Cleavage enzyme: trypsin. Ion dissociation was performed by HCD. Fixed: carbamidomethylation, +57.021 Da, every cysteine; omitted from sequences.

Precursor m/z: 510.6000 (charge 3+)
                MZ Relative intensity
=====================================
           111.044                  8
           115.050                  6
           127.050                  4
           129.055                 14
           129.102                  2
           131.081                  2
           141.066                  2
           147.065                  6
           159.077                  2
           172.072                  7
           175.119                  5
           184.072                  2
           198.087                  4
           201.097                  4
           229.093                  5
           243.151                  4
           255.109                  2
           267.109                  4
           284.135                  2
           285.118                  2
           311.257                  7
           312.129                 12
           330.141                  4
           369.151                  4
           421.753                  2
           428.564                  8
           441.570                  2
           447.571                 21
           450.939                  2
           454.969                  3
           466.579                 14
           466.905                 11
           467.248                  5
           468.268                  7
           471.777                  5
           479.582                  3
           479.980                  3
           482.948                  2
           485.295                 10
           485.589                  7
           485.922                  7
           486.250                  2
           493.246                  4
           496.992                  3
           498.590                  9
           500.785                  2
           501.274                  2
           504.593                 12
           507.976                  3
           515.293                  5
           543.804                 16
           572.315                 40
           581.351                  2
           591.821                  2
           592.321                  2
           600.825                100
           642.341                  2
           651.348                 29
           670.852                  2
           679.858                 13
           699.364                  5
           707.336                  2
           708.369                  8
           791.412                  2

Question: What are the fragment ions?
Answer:
- b2, 115.050
- int(GT-CO), 131.081
- int(GT-H2O), 141.066
- int(GT), 159.077
- b3, 172.072
- y1, 175.119
- a4, 201.097
- b4, 229.093
- y4(2+), 243.151
- b5-H2O, 312.129
- b5, 330.141
- b6-H2O, 369.151
- y4-NH3, 468.268
- y9(2+), 471.777
- y4, 485.295
- precursor-H2O(3+), 504.593
- y10(2+), 515.293
- y11(2+), 543.804
- y12(2+), 572.315
- y5-NH3, 581.351
- y13-H2O(2+), 591.821
- y13-H2O(2+) M+1, 592.321
- y13(2+), 600.825
- y14-H2O(2+), 642.341
- y14(2+), 651.348
- y15-H2O(2+), 670.852
- y15(2+), 679.858
- y16-H2O(2+), 699.364
- y16(2+), 708.369

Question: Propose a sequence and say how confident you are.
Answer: GGGGTGGGSTGSVLPGRR (0.99)

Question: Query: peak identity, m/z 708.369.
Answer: m/z 708.369 corresponds to y16(2+), i.e. the last 16 residues (GGTGGGSTGSVLPGRR), charge 2+.

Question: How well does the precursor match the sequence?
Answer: Theoretical m/z = 510.5975, thus error = +4.9 ppm.

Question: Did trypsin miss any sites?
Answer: 1, located after R17.

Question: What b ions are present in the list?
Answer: b2, b3, b4 and b5.